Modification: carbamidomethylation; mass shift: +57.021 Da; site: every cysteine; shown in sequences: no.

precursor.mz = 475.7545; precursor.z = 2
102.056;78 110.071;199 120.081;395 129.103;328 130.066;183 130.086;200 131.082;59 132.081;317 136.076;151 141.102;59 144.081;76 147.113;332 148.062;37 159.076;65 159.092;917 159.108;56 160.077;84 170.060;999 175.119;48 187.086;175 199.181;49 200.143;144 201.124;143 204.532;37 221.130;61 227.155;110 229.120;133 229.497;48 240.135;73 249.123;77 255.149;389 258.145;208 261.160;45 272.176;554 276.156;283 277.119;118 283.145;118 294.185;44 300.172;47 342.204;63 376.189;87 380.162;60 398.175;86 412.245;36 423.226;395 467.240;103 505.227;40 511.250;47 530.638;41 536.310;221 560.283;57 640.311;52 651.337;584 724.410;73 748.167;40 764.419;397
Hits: {"WIDIFEK": "99%"}
Molecular formula: C47H67N9O12
Intensity explained: 58%
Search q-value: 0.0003
Specificity: one end was not made by the enzyme
Order not fixed by the main ion series: none
Identified fragments: imm. E = 102.056; imm. F = 120.081; y1-H2O+ = 129.103; y1-NH3+ = 130.086; y1+ = 147.113; imm. W = 159.092; internal-ID-CO = 201.124; internal-ID = 229.120; internal-FE-CO = 249.123; y2-H2O+ = 258.145; internal-IF = 261.160; a2+ = 272.176; y2+ = 276.156; internal-FE = 277.119; b2+ = 300.172; internal-IDI = 342.204; internal-DIF = 376.189; y3+ = 423.226; p-NH3++ = 467.240; y4+ = 536.310; y5+ = 651.337; y6+ = 764.419

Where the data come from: Sample conditions: organism: Plasmodium falciparum; strain: NF54; extract: streptavidin pull-down of biotinylated proteins; method: nanoLC-MS/MS Orbitrap Exploris 480 DDA positive mode. The proteins underwent trypsin digestion. The fragmentation method was HCD.